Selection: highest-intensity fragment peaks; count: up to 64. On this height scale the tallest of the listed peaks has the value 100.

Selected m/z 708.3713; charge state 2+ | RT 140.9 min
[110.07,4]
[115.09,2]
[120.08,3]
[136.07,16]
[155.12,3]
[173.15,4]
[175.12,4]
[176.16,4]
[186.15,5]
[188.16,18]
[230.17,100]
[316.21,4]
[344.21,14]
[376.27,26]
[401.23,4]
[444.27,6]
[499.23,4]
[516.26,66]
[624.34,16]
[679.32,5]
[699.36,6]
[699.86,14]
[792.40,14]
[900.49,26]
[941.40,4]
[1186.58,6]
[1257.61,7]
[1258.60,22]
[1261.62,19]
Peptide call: [TMT6plex]-NGDYLC[Methylthio]VK[TMT6plex] (secure, 99%)
Mods: a TMT 6/10/11-plex tag on the N-terminus, methylthio (MMTS) blocking on C6 and a TMT 6/10/11-plex tag on K8
Molecular formula: C56[13C]8H104N12[15N]2O17S2
Mass error: -5.2 ppm
Backbone bonds with an ion: 7 of 7
Precursor neutral mass: 1414.728 Da
Order not shown by the fragments: none
Annotation:
376.27: y1
624.34: y3
900.49: y5
344.21: b1
401.23: b2
516.26: b3
679.32: b4
792.40: b5
941.40: b6
499.23: b3-NH3
316.21: a1
699.36: precursor-H2O^2+
699.86: precursor-NH3^2+
136.07: immonium Y
230.17: tag ion

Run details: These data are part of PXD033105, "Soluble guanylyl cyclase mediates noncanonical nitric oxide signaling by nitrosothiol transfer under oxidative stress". The study's record names Mus musculus and Rattus norvegicus. Peptides were produced with trypsin as the protease. Recorded on Q Exactive HF.